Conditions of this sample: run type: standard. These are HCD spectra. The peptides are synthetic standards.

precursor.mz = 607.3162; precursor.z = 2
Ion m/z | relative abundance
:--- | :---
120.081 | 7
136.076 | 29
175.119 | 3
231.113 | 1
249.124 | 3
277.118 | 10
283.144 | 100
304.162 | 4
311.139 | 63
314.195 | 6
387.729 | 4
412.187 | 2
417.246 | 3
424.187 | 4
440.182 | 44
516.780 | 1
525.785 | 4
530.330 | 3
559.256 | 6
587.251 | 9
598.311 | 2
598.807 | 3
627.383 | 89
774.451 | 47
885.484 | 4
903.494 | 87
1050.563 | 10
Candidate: YFEFPLLER, probability 0.99
Molecular formula: C60H84N12O15 | Theoretical neutral mass: 1212.6179 Da | Bonds covered: 8 of 8 | Observed mass: 1212.618 Da | Residues whose order the peaks leave open: none
Annotated peaks:
175.12: y1
304.16: y2
417.25: y3
530.33: y4
627.38: y5
314.20: y5++
774.45: y6
387.73: y6++
903.49: y7
1050.56: y8
525.79: y8++
311.14: b2
440.18: b3
587.25: b4
885.48: y7-H2O
516.78: y8-H2O++
283.14: a2
412.19: a3
559.26: a4
598.31: prec-H2O++
598.81: prec-NH3++
249.12: int(FE-CO)
277.12: int(FE)
424.19: int(FEF)
120.08: imm(F)
136.08: imm(Y)